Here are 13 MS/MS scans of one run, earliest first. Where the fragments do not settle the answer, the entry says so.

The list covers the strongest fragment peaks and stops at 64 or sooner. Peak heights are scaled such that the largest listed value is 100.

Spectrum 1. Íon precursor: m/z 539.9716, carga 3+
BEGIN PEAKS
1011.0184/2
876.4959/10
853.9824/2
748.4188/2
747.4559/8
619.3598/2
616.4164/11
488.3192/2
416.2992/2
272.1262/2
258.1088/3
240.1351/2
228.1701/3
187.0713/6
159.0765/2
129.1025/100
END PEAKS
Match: KVYPRAMGLVDAAAR (0.60)
Fragment ions: 228.17 (b2)

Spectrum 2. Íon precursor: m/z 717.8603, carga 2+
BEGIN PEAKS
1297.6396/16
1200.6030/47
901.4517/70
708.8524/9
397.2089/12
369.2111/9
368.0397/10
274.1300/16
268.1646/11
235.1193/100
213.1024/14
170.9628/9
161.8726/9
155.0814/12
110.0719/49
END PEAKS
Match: HPGLEPSPYQPGR (0.90)
Mods: none | Monoisotopic mass: 1433.7052 Da | Residues the ladder does not order: G3-E5, P6-R13
Fragment ions: 235.12 (b2) | 901.45 (y8) | 110.07 (immonium H) | 1200.60 (y11) | 274.13 (b3-H2O) | 1297.64 (y12) | 155.08 (int(PG)) | 397.21 (int(PGLE)) | 268.16 (int(PGL)) | 708.85 (precursor-H2O(2+))

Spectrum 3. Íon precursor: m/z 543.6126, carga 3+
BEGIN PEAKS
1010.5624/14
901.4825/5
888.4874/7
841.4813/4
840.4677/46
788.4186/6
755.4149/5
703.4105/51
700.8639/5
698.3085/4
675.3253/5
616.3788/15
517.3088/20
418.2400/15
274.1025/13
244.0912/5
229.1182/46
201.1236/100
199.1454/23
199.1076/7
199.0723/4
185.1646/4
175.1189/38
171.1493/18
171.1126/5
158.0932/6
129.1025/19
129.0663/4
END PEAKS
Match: VESSSEGLHSVSVGVR (0.90)
Mods: none | Monoisotopic mass: 1627.8166 Da | Residues the ladder does not order: V1-E2, S3-L8, S12-V15
Fragment ions: 201.12 (a2) | 703.41 (y7) | 840.47 (y8) | 229.12 (b2) | 175.12 (y1) | 517.31 (y5) | 616.38 (y6) | 274.10 (int(SEG)) | 158.09 (y1-NH3) | 171.11 (int(GL)) | 700.86 (y14(2+))

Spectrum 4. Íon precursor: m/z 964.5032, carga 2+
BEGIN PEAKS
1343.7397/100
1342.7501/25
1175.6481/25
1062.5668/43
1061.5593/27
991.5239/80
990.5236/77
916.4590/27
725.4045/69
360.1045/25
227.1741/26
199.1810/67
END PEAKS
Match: LIDEDPALAHQHALAASR (0.90)
Mods: none | Monoisotopic mass: 1926.9912 Da | Residues the ladder does not order: D3-L8, H10-Q11, H12-R18
Fragment ions: 991.52 (y9 isotope) | 990.52 (y9) | 725.40 (y7) | 199.18 (a2) | 1061.56 (y10) | 227.17 (b2) | 360.10 (int(DED))

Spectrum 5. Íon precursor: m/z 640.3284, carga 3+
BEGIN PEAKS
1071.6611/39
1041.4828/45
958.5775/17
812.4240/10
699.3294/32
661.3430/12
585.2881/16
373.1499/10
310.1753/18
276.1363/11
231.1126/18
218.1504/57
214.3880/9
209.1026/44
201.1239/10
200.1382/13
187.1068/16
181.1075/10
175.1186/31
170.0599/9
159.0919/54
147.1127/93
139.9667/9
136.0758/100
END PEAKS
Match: RANGWNLNDMRYPLAK (0.90)
Mods: none | Monoisotopic mass: 1917.9632 Da | Residues the ladder does not order: R1-W5, N8-D9, M10-L14
Fragment ions: 136.08 (immonium Y) | 147.11 (y1) | 218.15 (y2) | 159.09 (immonium W) | 1041.48 (b9) | 699.33 (b6) | 585.29 (b5) | 200.14 (y2-H2O) | 812.42 (b7) | 201.12 (y2-NH3)

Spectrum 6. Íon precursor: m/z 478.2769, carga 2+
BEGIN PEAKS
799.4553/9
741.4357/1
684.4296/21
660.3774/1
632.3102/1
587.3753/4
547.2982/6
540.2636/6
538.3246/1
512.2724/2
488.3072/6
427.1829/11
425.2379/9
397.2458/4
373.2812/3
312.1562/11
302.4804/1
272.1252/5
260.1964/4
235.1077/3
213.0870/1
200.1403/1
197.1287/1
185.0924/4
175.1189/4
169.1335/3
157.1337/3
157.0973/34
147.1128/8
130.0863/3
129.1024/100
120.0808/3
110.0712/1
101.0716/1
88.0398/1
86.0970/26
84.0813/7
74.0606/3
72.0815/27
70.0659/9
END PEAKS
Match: GVDPVDIIK (0.99)
Mods: none | Monoisotopic mass: 954.5386 Da | Residues the ladder does not order: G1-V2
Fragment ions: 129.10 (a2) | 157.10 (b2) | 72.08 (immonium V) | 86.10 (immonium L/I) | 684.43 (y6) | 427.18 (int(DPVD)) | 312.16 (int(VDP)) | 425.24 (int(PVDI)) | 799.46 (y7) | 70.07 (immonium P) | 147.11 (y1) | 84.08 (immonium K-NH3) | 488.31 (y4) | 272.13 (b3) | 587.38 (y5) | 185.09 (int(DP-CO)) | 260.20 (y2) | 169.13 (int(PV-CO)) | 130.09 (y1-NH3) | 373.28 (y3) | 538.32 (int(PVDII)) | 88.04 (immonium D) | 213.09 (int(DP)) | 197.13 (int(PV))

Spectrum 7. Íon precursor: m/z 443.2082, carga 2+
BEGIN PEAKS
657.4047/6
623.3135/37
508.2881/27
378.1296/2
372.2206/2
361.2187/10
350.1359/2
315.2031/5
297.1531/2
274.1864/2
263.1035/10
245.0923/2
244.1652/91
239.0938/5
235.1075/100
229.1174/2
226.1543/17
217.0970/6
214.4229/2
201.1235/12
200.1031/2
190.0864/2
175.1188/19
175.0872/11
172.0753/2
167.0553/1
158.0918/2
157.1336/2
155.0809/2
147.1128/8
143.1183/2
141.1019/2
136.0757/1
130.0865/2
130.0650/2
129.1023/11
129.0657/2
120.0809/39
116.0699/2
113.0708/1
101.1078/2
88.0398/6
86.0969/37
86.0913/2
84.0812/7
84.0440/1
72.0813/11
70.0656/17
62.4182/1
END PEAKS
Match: DFDFSVR (0.99)
Mods: none | Monoisotopic mass: 884.4028 Da | Residues the ladder does not order: D1-F2
Fragment ions: 235.11 (a2) | 120.08 (immonium F) | 623.31 (y5) | 508.29 (y4) | 175.12 (y1) | 72.08 (immonium V) | 361.22 (y3) | 263.10 (b2) | 88.04 (a1) | 158.09 (y1-NH3) | 378.13 (b3) | 274.19 (y2) | 350.14 (a3) | 245.09 (b2-H2O)

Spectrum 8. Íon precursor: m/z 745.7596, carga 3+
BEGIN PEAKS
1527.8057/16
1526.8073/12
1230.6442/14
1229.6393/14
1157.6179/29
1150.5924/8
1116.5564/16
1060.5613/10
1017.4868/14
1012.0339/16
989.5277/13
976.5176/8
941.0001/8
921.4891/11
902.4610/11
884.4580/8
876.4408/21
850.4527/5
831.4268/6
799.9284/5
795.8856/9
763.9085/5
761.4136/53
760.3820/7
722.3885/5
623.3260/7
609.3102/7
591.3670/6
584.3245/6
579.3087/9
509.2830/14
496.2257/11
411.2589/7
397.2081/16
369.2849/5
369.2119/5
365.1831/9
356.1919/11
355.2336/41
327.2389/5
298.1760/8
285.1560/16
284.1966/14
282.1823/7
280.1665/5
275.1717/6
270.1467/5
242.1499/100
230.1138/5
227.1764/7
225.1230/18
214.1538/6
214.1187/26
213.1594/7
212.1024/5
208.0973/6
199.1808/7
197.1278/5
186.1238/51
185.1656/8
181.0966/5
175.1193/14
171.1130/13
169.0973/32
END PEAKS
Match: LQLLGIAPTVIVDAAHNPHGAK (0.99)
Mods: none | Monoisotopic mass: 2234.2535 Da | Residues the ladder does not order: L1-Q2, L4-A7, P8-V10, P18-H19, G20-K22
Fragment ions: 242.15 (b2) | 355.23 (b3) | 225.12 (b2-NH3) | 1116.56 (y11) | 1527.81 (y15 isotope) | 1230.64 (y12 isotope) | 509.28 (y5) | 1017.49 (y10) | 1229.64 (y12) | 284.20 (int(LLG)) | 1526.81 (y15) | 902.46 (y9) | 298.18 (int(PTV)) | 760.38 (y7) | 282.18 (int(IAP)) | 411.26 (int(PTVI)) | 623.33 (y6) | 214.15 (a2) | 275.17 (y3) | 831.43 (y8) | 270.15 (int(APT)) | 280.17 (int(PTV-H2O)) | 327.24 (a3) | 763.91 (y15(2+)) | 369.21 (int(APTV))
Likely interfering peptide: GLYPAIDPLTSTSR, 2+, precursor 745.90. Ions: 171.11 (b2) | 175.12 (y1) | 761.41 (y7) | 876.44 (y8) | 989.53 (y9) | 1060.56 (y10) | 1157.62 (y11)

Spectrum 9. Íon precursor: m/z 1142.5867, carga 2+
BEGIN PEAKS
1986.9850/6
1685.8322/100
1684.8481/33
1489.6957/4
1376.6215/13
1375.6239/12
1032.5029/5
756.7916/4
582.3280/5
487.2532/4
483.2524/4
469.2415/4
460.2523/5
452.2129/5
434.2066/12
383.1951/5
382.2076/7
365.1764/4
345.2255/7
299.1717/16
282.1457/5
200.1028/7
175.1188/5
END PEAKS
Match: QAVTSIPVLGNGDIWSADDAVR (0.90)
Mods: none | Monoisotopic mass: 2283.1495 Da | Residues the ladder does not order: Q1-A2, T4-S5, P7-L9, G10-D13, I14-D18, A20-V21
Fragment ions: 1684.85 (y16) | 299.17 (b3) | 1376.62 (y13 isotope) | 1375.62 (y13) | 382.21 (b4-H2O) | 345.23 (y3) | 200.10 (b2) | 460.25 (y4) | 383.20 (b4-NH3) | 582.33 (b6-H2O) | 282.15 (b3-NH3) | 1032.50 (y9) | 175.12 (y1) | 469.24 (b5-H2O) | 487.25 (b5)

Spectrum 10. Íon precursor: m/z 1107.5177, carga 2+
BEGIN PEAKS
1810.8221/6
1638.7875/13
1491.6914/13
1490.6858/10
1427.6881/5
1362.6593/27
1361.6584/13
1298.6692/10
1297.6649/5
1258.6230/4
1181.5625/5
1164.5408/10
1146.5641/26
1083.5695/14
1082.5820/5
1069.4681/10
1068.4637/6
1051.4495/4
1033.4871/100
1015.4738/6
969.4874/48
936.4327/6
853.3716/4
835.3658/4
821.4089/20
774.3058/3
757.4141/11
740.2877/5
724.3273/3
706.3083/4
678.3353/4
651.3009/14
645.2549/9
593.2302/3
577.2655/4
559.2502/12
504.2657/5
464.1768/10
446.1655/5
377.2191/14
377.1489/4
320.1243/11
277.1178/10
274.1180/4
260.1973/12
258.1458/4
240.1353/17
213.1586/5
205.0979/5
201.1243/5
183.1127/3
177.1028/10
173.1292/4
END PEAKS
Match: LSGFGDFESQLPDGLM[Oxidation]DELK (0.99)
Mods: oxidation on M16 | Monoisotopic mass: 2213.0198 Da | Residues the ladder does not order: L1-S2, F4-D6, S9-Q10, G14-L15, D17-E18, L19-K20
Fragment ions: 1033.49 (y9) | 969.49 (y9-CH4SO) | 1146.56 (y10) | 821.41 (y7) | 240.14 (b3-H2O) | 651.30 (y5) | 1491.69 (y13 isotope) | 1361.66 (y12) | 559.25 (b6-H2O) | 260.20 (y2) | 320.12 (int(FGD)) | 277.12 (int(FE)) | 177.10 (int(GF-CO)) | 1490.69 (y13) | 645.25 (int(PDGLM[Oxidation]D)) | 1068.46 (b10) | 936.43 (y8) | 1015.47 (y9-H2O) | 1297.66 (y12-CH4SO) | 1181.56 (b11) | 201.12 (b2) | 205.10 (int(GF)) | 504.27 (y4) | 706.31 (b7-H2O) | 577.27 (b6) | 258.15 (b3) | 853.37 (b8) | 173.13 (a2) | 835.37 (b8-H2O) | 1051.45 (b10-NH3) | 724.33 (b7) | 183.11 (b2-H2O)

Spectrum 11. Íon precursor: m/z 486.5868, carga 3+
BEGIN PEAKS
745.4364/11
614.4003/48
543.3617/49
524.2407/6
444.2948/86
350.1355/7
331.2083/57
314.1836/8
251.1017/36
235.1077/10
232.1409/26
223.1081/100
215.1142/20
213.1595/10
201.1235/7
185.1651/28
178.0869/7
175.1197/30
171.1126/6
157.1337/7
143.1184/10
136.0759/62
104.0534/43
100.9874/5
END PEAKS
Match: SYLDYAMAVIVGR (0.99)
Mods: none | Monoisotopic mass: 1456.7384 Da | Residues the ladder does not order: S1-Y2, L3-A6
Fragment ions: 223.11 (a2) | 444.29 (y4) | 136.08 (immonium Y) | 331.21 (y3) | 543.36 (y5) | 614.40 (y6) | 104.05 (immonium M) | 251.10 (b2) | 175.12 (y1) | 185.17 (int(VI-CO)) | 232.14 (y2) | 215.11 (y2-NH3) | 745.44 (y7) | 213.16 (int(VI)) | 235.11 (int(YA)) | 143.12 (int(AV-CO)) | 314.18 (y3-NH3) | 350.14 (int(DYA)) | 171.11 (int(AV))

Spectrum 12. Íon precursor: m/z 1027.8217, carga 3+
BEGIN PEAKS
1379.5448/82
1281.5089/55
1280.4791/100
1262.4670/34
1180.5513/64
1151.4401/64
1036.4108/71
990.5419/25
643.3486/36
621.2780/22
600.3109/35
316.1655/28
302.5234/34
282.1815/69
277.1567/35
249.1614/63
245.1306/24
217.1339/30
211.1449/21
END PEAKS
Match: YIAPIAFDVIPFAGNLVEDGDNETDEEK (0.90)
Mods: none | Monoisotopic mass: 3080.4502 Da | Residues the ladder does not order: Y1-I2, A3-V9, I10-L16, G20-E23, T24-K28
Fragment ions: 1280.48 (y11) | 1379.54 (y12) | 1036.41 (y9) | 282.18 (int(IAP)) | 1151.44 (y10) | 249.16 (a2) | 643.35 (int(PIAFDV)) | 277.16 (b2) | 1262.47 (y11-H2O) | 217.13 (int(PF-CO)) | 316.17 (int(PFA)) | 990.54 (b9) | 245.13 (int(PF)) | 621.28 (y5) | 211.14 (int(PI))

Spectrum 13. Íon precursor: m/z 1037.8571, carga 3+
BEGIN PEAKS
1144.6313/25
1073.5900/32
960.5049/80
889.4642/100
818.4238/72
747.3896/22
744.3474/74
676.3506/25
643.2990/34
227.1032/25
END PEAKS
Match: SESPEITPEAVESAVADALAAIAAAADTAELK (0.90)
Mods: none | Monoisotopic mass: 3110.5507 Da | Residues the ladder does not order: S1-I6, P8-A20, D27-K32
Fragment ions: 889.46 (y9) | 960.50 (y10) | 744.35 (b7) | 818.42 (y8) | 643.30 (b6) | 1073.59 (y11) | 227.10 (int(PE)) | 1144.63 (y12) | 676.35 (y6) | 747.39 (y7)

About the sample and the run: The sample was sourced from Microbacterium sp. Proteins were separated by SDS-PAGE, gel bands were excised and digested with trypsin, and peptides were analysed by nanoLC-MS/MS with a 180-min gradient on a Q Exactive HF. The sample: strain: HG3. Cleaved with trypsin. Measurements were performed with Q Exactive HF as the instrument.